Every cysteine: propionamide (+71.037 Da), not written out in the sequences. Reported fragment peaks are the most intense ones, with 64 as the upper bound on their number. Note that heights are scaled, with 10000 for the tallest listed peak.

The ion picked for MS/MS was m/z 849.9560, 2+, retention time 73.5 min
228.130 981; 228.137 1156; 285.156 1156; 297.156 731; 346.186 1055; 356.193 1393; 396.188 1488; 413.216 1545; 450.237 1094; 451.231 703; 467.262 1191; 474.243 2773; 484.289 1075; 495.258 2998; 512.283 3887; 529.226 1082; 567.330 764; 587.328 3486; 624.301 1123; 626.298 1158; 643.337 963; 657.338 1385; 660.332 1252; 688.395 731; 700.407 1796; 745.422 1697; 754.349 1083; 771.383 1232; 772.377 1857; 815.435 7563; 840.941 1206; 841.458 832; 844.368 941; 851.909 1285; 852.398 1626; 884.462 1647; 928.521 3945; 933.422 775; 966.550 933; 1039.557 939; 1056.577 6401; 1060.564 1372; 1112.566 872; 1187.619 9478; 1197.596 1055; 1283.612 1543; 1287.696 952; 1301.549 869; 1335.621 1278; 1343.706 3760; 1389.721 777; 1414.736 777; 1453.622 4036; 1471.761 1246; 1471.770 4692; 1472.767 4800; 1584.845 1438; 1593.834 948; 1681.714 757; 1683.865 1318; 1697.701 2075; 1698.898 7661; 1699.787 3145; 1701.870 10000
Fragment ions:
ion	m/z
y10	1187.619
prec	1698.898
y7	815.435
y9	1056.577
y14+i	1472.767
y14	1471.770
y8	928.521
b6	512.283
y12	1343.706
y5	587.328
b6-NH3	495.258
y4	474.243
y6	700.407
b9	884.462
b5	413.216
b5-NH3	396.188
y15	1584.845
b4	356.193
b8	771.383
prec-H2O^2	840.941
b7-NH3	626.298
b2	228.137
b3	285.156
b8-NH3	754.349
a6	484.289
y3	346.186
y9-NH3	1039.557
b11	1112.566
y13	1414.736
Hits:
1) NIGAGVMQIDIIQGNR | 0.99
PTMs: none
Molecular formula: C71H123N23O23S
Mass error: +5.4 ppm
Share of listed intensity explained: 61%
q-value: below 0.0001
Protein: DmX-like protein 2 (DMXL2, Q8TDJ6)
Organism: Homo sapiens
Neutral mass: 1697.897 Da

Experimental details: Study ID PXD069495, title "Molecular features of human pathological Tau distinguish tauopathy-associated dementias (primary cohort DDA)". The sample was prepared from Homo sapiens. Conditions of this sample: material: cerebral cortex; clinical group: chronic traumatic encephalopathy; extract: sarkosyl-insoluble fraction. Protease used: trypsin. MS used: timsTOF Pro.